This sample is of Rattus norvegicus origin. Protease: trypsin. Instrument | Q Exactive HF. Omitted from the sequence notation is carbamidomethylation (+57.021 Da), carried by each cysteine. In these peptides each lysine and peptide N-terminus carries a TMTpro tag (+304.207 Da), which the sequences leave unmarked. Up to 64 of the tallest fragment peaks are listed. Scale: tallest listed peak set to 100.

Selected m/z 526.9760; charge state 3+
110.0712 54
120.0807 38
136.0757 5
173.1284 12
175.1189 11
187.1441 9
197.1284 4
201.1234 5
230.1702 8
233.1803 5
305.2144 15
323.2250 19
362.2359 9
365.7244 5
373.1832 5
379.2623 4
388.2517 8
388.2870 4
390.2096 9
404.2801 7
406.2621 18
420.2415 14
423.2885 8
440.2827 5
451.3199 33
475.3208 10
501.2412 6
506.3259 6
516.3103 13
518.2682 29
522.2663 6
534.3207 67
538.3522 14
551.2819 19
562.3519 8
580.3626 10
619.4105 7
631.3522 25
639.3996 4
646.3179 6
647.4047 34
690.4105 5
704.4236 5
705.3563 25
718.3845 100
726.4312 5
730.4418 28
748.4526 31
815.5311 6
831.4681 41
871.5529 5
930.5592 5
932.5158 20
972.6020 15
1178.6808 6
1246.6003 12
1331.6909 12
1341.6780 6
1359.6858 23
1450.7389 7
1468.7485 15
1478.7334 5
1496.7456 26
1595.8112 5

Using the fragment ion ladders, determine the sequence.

The precursor is at m/z 526.9760, its charge is 3+, and its neutral mass is 1577.906 Da.

y fragments, read from the C-terminus, starting with one water and one proton (19.018):
y1 175.1189: +156.1011 = R
y3 390.2096: +215.0907 = perhaps N + T, or Q + S (order unknown)
y4 518.2682: +128.0586 = Q
y5 631.3522: +113.0840 = L/I
y6 718.3845: +87.0323 = S
y7 831.4681: +113.0836 = L/I
y8 932.5158: +101.0477 = T
From the final y ion to the full peptide (MH+): 646.40 = perhaps R + W, after taking off the terminal +304.21 (order unknown)

b ladder from the N-terminus, baseline proton = 1.007:
b1 406.2621: +405.2548 = T with the terminal +304.21
b2 534.3207: +128.0586 = Q
b3 647.4047: +113.0840 = L/I
b4 748.4526: +101.0479 = T

The steps fix TQLTLSLQ[215.0907]R, where a mass stands for residues that they leave open. L = Leu or Ile.

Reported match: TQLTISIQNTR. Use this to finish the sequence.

- NT: calculated 215.091, observed 215.0907
Total: 1577.906 Da calculated, 1577.906 Da from the precursor.

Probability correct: 99%
Identified fragments:
173.1284	int. IS-CO
175.1189	y1
201.1234	int. IS
305.2144	tag ion
373.1832	y3-NH3
390.2096	y3
406.2621	b1
501.2412	y4-NH3
506.3259	a2
516.3103	b2-H2O
518.2682	y4
534.3207	b2
619.4105	a3
631.3522	y5
647.4047	b3
718.3845	y6
730.4418	b4-H2O
748.4526	b4
831.4681	y7
930.5592	b6-H2O
932.5158	y8